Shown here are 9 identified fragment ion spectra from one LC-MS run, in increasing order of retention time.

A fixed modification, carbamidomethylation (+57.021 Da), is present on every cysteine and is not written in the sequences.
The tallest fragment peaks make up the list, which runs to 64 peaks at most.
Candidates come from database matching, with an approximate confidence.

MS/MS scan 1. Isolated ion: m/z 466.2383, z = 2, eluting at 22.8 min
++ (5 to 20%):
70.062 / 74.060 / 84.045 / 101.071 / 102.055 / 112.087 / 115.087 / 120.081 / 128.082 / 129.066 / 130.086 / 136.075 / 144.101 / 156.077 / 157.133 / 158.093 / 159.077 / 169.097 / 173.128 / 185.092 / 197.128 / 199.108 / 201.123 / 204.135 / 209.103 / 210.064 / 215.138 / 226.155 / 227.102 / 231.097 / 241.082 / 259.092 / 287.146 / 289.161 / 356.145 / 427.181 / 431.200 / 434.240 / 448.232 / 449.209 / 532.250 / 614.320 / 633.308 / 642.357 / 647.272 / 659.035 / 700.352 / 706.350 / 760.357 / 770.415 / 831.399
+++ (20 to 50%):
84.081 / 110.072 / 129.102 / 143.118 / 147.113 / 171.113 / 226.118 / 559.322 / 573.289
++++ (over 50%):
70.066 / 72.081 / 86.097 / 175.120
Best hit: VALDNENR at M+1
How sure: 0.99
Labelled peaks:
72.081	immonium V
84.045	immonium E-H2O
86.097	immonium L/I
102.055	immonium E
112.087	immonium R-NH3
143.118	a2
158.093	y1-NH3
171.113	b2
175.120	y1
289.161	y2
532.250	y4
647.272	y5
760.357	y6
831.399	y7

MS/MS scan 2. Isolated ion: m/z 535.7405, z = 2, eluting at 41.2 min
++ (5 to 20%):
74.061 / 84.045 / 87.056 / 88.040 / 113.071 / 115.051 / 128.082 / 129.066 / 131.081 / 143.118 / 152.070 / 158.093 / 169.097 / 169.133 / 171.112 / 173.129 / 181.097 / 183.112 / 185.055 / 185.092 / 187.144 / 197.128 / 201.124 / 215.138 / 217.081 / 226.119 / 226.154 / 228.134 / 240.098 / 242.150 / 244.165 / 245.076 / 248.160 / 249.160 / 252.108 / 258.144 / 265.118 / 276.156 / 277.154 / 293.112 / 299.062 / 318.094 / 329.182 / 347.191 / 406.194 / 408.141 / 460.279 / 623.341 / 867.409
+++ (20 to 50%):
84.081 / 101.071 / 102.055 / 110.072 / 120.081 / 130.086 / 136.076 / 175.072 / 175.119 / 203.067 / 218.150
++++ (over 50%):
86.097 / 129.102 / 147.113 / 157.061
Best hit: SDDEYLEAK at M+1
How sure: 0.99
Labelled peaks:
84.045	immonium E-H2O
84.081	immonium K-NH3
86.097	immonium L/I
88.040	immonium D
102.055	immonium E
129.102	y1-H2O
130.086	y1-NH3
136.076	immonium Y
147.113	y1
175.072	a2
185.055	b2-H2O
201.124	y2-NH3
203.067	b2
218.150	y2
318.094	b3
329.182	y3-H2O
347.191	y3
408.141	internal DEY
460.279	y4
623.341	y5
867.409	y7

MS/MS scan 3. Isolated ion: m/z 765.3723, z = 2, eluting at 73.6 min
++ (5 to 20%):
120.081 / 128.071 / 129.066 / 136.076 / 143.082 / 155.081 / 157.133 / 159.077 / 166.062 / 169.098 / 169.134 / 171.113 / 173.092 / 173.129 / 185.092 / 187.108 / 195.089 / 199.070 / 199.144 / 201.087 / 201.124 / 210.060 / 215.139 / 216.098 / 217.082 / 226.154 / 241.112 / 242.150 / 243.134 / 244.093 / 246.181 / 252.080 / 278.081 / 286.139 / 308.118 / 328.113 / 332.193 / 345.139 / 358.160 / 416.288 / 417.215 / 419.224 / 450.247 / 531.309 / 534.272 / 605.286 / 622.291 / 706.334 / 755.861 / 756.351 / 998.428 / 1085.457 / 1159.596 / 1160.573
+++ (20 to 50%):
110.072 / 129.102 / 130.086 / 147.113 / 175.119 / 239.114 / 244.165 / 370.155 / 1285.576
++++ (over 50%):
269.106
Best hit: MHTPDDTTVDGIVK at M+1
How sure: 0.90
Labelled peaks:
110.072	immonium H
129.102	y1-H2O
130.086	y1-NH3
147.113	y1
241.112	a2
246.181	y2
269.106	b2
286.139	internal DGI
328.113	internal PDD
370.155	b3
416.288	y4
531.309	y5
755.861	prec-H2O++
756.351	prec-NH3++
998.428	b9
1159.596	y11

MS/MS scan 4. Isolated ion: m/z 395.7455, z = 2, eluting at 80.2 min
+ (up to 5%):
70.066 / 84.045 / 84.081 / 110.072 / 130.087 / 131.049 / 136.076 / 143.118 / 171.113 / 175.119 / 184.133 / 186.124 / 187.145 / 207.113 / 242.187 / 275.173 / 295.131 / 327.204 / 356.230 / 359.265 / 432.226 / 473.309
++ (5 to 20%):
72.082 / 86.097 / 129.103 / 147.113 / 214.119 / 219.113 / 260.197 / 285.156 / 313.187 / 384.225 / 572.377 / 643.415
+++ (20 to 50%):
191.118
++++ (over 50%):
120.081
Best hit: FAVNVIK
How sure: 0.99
Labelled peaks:
72.082	immonium V
84.081	immonium K-NH3
86.097	immonium L/I
120.081	immonium F
129.103	y1-H2O
130.087	y1-NH3
143.118	internal AV-CO
147.113	y1
171.113	internal AV
186.124	internal VN-CO
191.118	a2
214.119	internal VN
219.113	b2
242.187	y2-H2O
260.197	y2
285.156	internal AVN
313.187	internal VNV
327.204	internal NVI
359.265	y3
384.225	internal AVNV
432.226	b4
473.309	y4
572.377	y5
643.415	y6

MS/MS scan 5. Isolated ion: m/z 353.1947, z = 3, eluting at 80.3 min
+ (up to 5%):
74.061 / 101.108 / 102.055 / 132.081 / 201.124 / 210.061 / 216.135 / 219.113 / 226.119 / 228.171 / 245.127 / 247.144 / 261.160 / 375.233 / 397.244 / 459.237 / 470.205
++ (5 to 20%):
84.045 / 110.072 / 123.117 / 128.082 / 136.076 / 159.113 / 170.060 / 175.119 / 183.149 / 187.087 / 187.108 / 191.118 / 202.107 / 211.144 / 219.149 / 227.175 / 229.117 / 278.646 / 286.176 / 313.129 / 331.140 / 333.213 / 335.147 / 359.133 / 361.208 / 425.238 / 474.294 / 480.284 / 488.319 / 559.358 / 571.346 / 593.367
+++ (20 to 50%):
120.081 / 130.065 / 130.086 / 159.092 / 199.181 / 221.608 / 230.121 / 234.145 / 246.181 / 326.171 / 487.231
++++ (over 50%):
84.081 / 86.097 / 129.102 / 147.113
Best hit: KN(+0.98)GWPLDVK
How sure: 0.95
Labelled peaks:
74.061	y1++
84.081	immonium K-NH3
86.097	immonium L/I
101.108	a1
129.102	y1-H2O
130.086	y1-NH3
147.113	y1
159.092	immonium W
216.135	a2
226.119	b2-H2O
228.171	y2-H2O
246.181	y2
286.176	y5++
326.171	internal PLD
359.133	internal N(+0.98)GW
361.208	y3
425.238	internal PLDV
459.237	a4
470.205	b4-NH3
474.294	y4
487.231	b4
571.346	y5

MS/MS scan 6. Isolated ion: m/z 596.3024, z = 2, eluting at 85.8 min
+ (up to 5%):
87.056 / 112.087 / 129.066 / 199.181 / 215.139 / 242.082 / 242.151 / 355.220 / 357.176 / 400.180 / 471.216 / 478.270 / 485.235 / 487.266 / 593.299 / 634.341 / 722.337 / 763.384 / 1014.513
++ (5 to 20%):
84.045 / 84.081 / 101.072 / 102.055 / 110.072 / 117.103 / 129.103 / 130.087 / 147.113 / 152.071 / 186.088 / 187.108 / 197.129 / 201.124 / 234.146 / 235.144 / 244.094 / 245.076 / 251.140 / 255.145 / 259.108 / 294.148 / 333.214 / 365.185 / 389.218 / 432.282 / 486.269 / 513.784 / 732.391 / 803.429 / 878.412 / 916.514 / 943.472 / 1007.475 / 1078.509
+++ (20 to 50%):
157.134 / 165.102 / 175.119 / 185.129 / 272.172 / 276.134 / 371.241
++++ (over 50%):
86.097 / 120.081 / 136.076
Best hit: IAGDLEDLAM(+15.99)K
How sure: 0.99
Labelled peaks:
84.045	immonium E-H2O
84.081	immonium K-NH3
86.097	immonium L/I
102.055	immonium E
129.103	y1-H2O
130.087	y1-NH3
147.113	y1
157.134	a2
185.129	b2
242.151	b3
244.094	internal AGD
294.148	y2
357.176	b4
365.185	y3
478.270	y4
593.299	y5
722.337	y6
943.472	y9-CH4SO
1007.475	y9
1014.513	y10-CH4SO
1078.509	y10

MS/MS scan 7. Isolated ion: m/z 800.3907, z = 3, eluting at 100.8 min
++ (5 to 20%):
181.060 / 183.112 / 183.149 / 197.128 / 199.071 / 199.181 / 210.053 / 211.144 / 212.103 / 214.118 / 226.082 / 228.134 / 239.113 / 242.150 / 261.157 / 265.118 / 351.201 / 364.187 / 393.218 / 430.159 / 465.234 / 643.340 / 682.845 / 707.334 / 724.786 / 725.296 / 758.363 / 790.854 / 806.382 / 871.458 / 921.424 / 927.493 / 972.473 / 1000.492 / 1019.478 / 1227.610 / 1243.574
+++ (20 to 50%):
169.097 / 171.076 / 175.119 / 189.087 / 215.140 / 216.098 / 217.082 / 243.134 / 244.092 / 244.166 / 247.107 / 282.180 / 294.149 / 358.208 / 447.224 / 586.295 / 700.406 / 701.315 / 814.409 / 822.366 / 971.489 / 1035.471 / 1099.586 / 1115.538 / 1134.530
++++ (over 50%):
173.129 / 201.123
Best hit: TDTNEDIFVHQTAIIN(+0.98)NNPNK
How sure: 0.95
Labelled peaks:
189.087	a2
199.071	b2-H2O
217.082	b2
261.157	y2
358.208	y3
586.295	y5
682.845	y12++
701.315	y6
814.409	y7
927.493	y8
1035.471	b9
1099.586	y10
1227.610	y11

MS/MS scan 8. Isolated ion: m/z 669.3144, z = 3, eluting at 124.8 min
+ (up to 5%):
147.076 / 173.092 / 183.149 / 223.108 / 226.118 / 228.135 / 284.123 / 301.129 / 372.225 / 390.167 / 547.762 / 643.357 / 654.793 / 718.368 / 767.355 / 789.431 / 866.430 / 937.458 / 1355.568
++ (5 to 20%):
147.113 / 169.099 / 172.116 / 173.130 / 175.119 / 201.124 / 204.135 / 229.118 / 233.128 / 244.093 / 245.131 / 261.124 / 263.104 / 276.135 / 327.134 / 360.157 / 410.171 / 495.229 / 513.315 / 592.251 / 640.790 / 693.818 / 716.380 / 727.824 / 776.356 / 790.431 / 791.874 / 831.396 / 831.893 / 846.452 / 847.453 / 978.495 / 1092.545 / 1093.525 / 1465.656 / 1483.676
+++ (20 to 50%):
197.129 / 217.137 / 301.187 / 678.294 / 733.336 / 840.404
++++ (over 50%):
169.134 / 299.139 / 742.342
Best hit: YYPVPYESGLAGEGLAPGK, carrying a calcium ion in place of two protons (+37.947 Da) at an undetermined site
How sure: 0.90
Labelled peaks:
147.113	y1
169.099	internal AP
169.134	internal PV-CO
197.129	internal PV
204.135	y2
226.118	internal APG
233.128	internal YP-CO
261.124	internal YP
299.139	a2
301.187	y3
327.134	b2
372.225	y4
390.167	internal PYE
547.762	y12++
693.818	y14++
733.336	y15-H2O++
742.342	y15++
791.874	y16++
831.396	y17-H2O++
831.893	y17-NH3++
840.404	y17++
1465.656	y15-H2O
1483.676	y15

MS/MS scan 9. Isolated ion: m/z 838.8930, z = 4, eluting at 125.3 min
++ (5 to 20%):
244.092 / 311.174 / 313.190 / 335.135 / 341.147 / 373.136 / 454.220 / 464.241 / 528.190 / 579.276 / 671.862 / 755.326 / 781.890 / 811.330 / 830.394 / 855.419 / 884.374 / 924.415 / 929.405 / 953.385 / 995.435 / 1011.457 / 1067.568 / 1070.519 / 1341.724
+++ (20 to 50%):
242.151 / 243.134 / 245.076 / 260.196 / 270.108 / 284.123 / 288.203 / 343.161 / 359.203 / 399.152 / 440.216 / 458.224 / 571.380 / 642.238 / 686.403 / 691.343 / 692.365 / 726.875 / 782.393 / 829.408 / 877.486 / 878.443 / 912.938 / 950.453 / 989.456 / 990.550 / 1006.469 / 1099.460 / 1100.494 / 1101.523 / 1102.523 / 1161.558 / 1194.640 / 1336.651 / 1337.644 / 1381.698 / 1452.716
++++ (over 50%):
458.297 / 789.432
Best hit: AVASEPADDENLESVDEQAGGDESHIDIPTLK at M+1
How sure: 0.90
Labelled peaks:
242.151	b3
260.196	y2
284.123	internal PAD
311.174	b4-H2O
373.136	internal DEQ
399.152	internal PADD
440.216	b5-H2O
458.224	b5
458.297	y4
528.190	internal PADDE
571.380	y5
642.238	internal PADDEN
686.403	y6
691.343	y13++
726.875	y14++
781.890	y15-H2O++
782.393	y15-NH3++
855.419	y16++
912.938	y17++
1070.519	y20++
1099.460	b11
1381.698	y13
1452.716	y14

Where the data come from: Species listed for the study: Caenorhabditis elegans and Homo sapiens. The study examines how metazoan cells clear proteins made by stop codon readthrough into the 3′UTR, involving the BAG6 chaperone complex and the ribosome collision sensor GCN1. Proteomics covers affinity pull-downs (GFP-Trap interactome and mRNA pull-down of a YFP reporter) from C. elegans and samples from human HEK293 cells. The peptides come from proteins digested with trypsin. Instrument: Q Exactive HF (fragmentation by HCD).